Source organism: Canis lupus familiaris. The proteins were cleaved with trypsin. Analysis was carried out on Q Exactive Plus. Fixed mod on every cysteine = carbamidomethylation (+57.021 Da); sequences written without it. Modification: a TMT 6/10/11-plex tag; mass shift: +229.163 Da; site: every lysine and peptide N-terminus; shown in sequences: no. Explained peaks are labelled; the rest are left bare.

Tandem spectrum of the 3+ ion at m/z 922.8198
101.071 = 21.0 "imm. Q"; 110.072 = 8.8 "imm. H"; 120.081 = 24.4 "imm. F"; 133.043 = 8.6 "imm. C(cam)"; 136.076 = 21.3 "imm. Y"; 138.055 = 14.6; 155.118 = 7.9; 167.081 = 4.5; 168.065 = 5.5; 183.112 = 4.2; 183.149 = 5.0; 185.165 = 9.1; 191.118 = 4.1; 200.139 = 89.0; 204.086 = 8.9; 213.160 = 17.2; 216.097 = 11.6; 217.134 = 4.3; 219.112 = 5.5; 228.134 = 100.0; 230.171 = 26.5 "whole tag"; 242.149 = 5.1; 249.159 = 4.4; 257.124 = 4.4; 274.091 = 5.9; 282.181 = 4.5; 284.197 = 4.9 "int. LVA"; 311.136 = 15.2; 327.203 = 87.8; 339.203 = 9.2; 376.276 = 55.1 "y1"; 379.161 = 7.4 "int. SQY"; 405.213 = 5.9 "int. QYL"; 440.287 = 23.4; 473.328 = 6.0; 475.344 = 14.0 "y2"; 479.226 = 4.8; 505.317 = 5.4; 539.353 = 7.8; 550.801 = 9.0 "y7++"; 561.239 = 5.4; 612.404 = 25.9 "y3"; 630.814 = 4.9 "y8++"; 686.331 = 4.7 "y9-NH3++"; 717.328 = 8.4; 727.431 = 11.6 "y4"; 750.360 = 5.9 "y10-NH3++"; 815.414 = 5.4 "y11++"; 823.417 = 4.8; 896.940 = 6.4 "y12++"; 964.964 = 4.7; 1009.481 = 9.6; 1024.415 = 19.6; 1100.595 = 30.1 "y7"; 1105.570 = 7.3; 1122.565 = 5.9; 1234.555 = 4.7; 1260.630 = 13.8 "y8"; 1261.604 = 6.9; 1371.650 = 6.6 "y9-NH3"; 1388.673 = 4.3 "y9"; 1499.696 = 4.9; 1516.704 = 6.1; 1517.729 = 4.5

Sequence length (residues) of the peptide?
Residues: 19.

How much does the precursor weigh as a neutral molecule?
It is 2765.438 Da, since (m/z − 1.00728) × 3 gives that value.

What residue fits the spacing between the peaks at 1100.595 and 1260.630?
Delta = 160.035; match: cysteine (C) with carbamidomethylation (residue mass 160.031).

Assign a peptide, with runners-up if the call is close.
VLVAFSQYLQQCPFEDHVK
ID confidence: probable

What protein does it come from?
Albumin (ALB, P49822), residues 47 to 65.

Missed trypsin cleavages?
None were missed.